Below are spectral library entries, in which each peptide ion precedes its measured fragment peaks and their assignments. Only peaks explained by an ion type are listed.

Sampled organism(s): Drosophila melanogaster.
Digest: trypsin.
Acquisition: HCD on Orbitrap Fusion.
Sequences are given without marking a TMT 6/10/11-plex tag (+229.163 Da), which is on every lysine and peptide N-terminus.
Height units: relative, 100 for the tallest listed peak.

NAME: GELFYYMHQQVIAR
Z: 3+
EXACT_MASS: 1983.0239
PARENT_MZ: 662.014
|m/z|Intensity|ion|
|:---|:---|:---|
|1146.590|12|y9 M+1|
|1145.589|10|y9|
|1134.556|18|b7 M+1|
|1133.553|13|b7|
|1002.513|36|b6|
|982.524|19|y8|
|974.518|13|a6|
|851.484|41|y7|
|839.449|83|b5|
|811.455|18|a5|
|714.425|60|y6|
|697.396|12|y6-17|
|676.386|100|b4|
|648.391|19|a4|
|586.367|32|y5|
|529.318|53|b3|
|501.323|10|a3|
|458.308|13|y4|
|426.245|12|y7^2+|
|416.234|29|b2|
|388.239|6|a2|
|359.240|7|y3|
|269.106|7|internal MH|
|266.124|11|internal HQ|
|246.156|8|y2|
|230.170|21|tag ion|
|229.129|7|y2-17|
|175.119|25|y1|
|136.076|96|imm. Y|
|120.081|22|imm. F|
//
Assignment confidence: 0.99

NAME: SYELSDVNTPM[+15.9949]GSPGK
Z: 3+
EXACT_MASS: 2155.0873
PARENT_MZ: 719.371
|m/z|Intensity|ion|
|:---|:---|:---|
|1137.561|16|b8|
|1023.518|15|b7|
|924.450|81|b6|
|918.491|9|y7|
|906.440|6|b6-18|
|854.493|23|y7-64|
|821.439|4|y6|
|809.424|10|b5|
|791.413|3|b5-18|
|757.440|11|y6-64|
|722.391|20|b4|
|694.397|4|a4|
|674.403|33|y5|
|656.390|4|y5-18|
|617.381|11|y4|
|609.307|43|b3|
|581.312|6|a3|
|530.349|100|y3|
|480.265|9|b2|
|459.749|9|y7^2+|
|433.296|16|y2|
|427.749|5|y7-64^2+|
|389.148|8|internal PM[+15.9949]GS|
|376.275|16|y1|
|317.202|8|b1|
|302.116|4|internal PM[+15.9949]G|
|265.678|8|y3^2+|
|245.095|13|internal PM[+15.9949]|
|230.170|28|tag ion|
|216.098|5|internal NT|
|205.064|4|internal M[+15.9949]G|
|136.076|4|imm. Y|
//
Assignment confidence: 0.99

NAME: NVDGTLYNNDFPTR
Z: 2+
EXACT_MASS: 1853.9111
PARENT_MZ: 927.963
|m/z|Intensity|ion|
|:---|:---|:---|
|1511.710|4|y13|
|1412.640|9|y12|
|1335.635|14|b10|
|1318.609|5|b10-17|
|1297.615|35|y11|
|1139.546|5|y9|
|1106.568|5|b8|
|1026.462|6|y8|
|992.524|11|b7|
|919.450|6|parent-17^2+|
|829.461|23|b6|
|811.451|4|b6-18|
|801.465|5|a6|
|716.377|21|b5|
|698.365|6|b5-18|
|688.381|7|a5|
|615.329|6|b4|
|558.307|46|b3|
|520.287|100|y4|
|507.183|5|internal YNND|
|503.260|10|y4-17|
|443.280|12|b2|
|415.286|12|a2|
|373.219|17|y3|
|356.192|23|y3-17|
|344.212|36|b1|
|344.119|4|internal NND|
|316.218|10|a1|
|259.140|4|y2-17|
|230.170|44|tag ion|
|199.108|4|internal PT|
|175.119|19|y1|
|136.076|12|imm. Y|
//
Assignment confidence: 0.99

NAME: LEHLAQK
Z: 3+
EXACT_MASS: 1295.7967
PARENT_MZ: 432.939
|m/z|Intensity|ion|
|:---|:---|:---|
|793.476|1|b5|
|722.439|2|b4|
|688.455|6|y4|
|609.355|48|b3|
|591.345|1|b3-18|
|581.360|20|a3|
|575.371|39|y3|
|558.344|3|y3-17|
|504.334|25|y2|
|487.307|12|y2-17|
|486.323|3|y2-18|
|472.296|100|b2|
|444.301|16|a2|
|376.275|28|y1|
|361.723|2|b4^2+|
|343.254|18|b1|
|315.259|8|a1|
|305.181|23|b3^2+|
|267.108|2|internal EH|
|249.098|1|internal EH-18|
|244.157|2|y2-17^2+|
|230.170|28|tag ion|
|185.128|1|internal LA|
|157.133|2|internal LA-28|
//
Assignment confidence: 0.99

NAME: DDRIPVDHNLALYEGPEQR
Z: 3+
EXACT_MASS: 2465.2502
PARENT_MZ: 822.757
|m/z|Intensity|ion|
|:---|:---|:---|
|1427.708|23|y12 M+1|
|1426.705|20|y12|
|1290.649|10|y11 M+1|
|1289.646|9|y11|
|1176.606|13|y10 M+1|
|1175.604|12|y10|
|1062.520|29|y9|
|1040.556|16|b7|
|1023.530|8|b7-17|
|991.483|22|y8|
|878.399|24|y7|
|738.894|24|b11^2+ M+1|
|738.393|21|b11^2+|
|715.336|12|y6|
|712.381|19|b4-17|
|703.376|18|b10^2+ M+1|
|702.874|16|b10^2+|
|646.332|39|b9^2+|
|637.819|10|b9-17^2+|
|599.298|10|b3-17|
|589.311|15|b8^2+|
|586.293|45|y5|
|569.267|8|y5-17|
|520.781|100|b7^2+|
|460.223|13|b2|
|345.196|12|b1|
|308.666|12|b3^2+|
|303.177|25|y2|
|230.170|20|tag ion|
|175.119|20|y1|
//
Assignment confidence: 0.99

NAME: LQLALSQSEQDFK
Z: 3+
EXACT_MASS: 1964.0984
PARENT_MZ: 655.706
|m/z|Intensity|ion|
|:---|:---|:---|
|1070.639|5|b8|
|983.605|9|b7|
|982.503|20|y6|
|965.596|6|b7-18|
|895.471|13|y5|
|877.461|5|y5-18|
|855.549|24|b6|
|837.539|18|b6-18|
|768.517|70|b5|
|766.428|39|y4|
|749.400|22|y4-17|
|748.420|5|y4-18|
|740.522|8|a5|
|638.370|65|y3|
|584.396|89|b3|
|556.401|14|a3|
|523.343|100|y2|
|471.312|63|b2|
|443.317|5|a2|
|376.275|79|y1|
|374.712|9|y4-18^2+|
|343.253|21|b1|
|315.259|8|a1|
|244.092|7|internal QD|
|230.170|50|tag ion|
|217.082|9|internal SE|
|216.097|18|internal SQ|
|199.071|10|internal SE-18|
|198.087|10|internal SQ-18|
|189.087|8|internal SE-28|
|120.081|13|imm. F|
//
Assignment confidence: 0.99